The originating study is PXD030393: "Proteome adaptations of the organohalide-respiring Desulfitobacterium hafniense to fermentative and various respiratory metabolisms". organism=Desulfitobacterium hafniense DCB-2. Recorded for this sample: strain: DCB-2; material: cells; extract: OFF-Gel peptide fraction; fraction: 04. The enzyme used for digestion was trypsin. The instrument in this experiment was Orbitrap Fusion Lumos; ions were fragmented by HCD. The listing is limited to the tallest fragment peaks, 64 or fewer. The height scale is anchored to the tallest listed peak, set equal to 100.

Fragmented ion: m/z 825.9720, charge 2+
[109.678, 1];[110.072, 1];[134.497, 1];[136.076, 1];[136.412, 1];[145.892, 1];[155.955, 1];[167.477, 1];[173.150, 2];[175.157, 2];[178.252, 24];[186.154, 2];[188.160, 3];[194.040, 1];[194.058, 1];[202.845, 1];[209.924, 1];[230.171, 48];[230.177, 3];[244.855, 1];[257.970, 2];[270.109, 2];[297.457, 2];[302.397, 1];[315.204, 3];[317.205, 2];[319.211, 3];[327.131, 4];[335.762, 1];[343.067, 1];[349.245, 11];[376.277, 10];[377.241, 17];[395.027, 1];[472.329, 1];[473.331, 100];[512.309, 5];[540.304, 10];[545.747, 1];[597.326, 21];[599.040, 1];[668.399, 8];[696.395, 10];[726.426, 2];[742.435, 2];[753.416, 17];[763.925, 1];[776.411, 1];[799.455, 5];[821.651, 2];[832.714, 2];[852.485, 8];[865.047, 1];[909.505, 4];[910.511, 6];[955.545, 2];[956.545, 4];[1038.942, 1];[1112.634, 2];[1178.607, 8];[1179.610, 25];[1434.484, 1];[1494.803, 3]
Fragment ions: {"376.277": "y1", "473.331": "y2", "742.435": "y5", "799.455": "y6", "955.545": "y8", "377.241": "b1", "540.304": "b2", "597.326": "b3", "696.395": "b4", "753.416": "b5", "852.485": "b6", "909.505": "b7", "1178.607": "b10", "349.245": "a1", "512.309": "a2", "668.399": "a4", "270.109": "int(PGD)", "327.131": "int(GPGD)", "136.076": "imm(Y)", "230.171": "cleaved tag"}
Proposed peptide: (+229.16)-FYGVGVGPGDPK(+229.16) [0.99]
Modifications: a TMT 6/10/11-plex tag on the N-terminus and a TMT 6/10/11-plex tag on K12
Theoretical neutral mass: 1649.9183 Da
Cleavages seen: 9 of 11
Protein match: Precorrin-2 C20-methyltransferase (Dhaf_1297, B8G235)
Protein positions: 22-33
Taxon: Desulfitobacterium hafniense
Precursor neutral mass: 1649.929 Da